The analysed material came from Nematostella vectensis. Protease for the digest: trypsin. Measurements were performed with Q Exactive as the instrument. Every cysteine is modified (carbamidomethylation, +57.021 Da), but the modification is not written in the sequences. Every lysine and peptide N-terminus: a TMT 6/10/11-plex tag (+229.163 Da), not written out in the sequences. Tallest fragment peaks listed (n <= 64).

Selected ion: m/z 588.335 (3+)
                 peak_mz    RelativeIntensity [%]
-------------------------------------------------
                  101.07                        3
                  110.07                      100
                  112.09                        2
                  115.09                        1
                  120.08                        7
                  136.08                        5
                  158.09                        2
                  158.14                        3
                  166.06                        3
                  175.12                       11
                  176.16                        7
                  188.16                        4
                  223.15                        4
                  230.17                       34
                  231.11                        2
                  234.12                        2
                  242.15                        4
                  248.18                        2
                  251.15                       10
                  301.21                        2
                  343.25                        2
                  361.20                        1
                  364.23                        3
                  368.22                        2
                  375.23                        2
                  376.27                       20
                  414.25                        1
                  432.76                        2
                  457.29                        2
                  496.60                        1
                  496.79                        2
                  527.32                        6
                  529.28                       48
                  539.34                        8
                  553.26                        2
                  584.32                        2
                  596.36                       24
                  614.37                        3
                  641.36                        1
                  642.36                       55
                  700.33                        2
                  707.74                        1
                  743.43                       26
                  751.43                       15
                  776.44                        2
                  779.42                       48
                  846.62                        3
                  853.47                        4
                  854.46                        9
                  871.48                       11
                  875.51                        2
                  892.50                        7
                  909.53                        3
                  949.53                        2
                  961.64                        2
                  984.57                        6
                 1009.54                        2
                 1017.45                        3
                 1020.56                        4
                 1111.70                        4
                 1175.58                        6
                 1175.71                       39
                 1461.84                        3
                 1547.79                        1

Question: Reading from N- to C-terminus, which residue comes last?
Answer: K, lysine.

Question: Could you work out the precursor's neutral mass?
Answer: 1761.983 Da. Working: subtract the proton mass 1.00728 from the m/z, then multiply by 3.

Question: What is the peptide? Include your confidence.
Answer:
  PSDLHLQFGYK (prob. 0.99)

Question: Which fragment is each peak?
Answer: imm H at 110.07; b4 at 642.36; b3 at 529.28; b5 at 779.42; whole tag at 230.17; y4 at 743.43; y3 at 596.36; y1 at 376.27; a5 at 751.43; y5 at 871.48; internal LH at 251.15; y5-NH3 at 854.46; y2 at 539.34; imm F at 120.08; b6 at 892.50; y6 at 984.57; imm Y at 136.08; internal LH-CO at 223.15; b7 at 1020.56; internal LQ at 242.15; a4 at 614.37; imm Q at 101.07; internal LHL at 364.23; b8²⁺ at 584.32; b2 at 414.25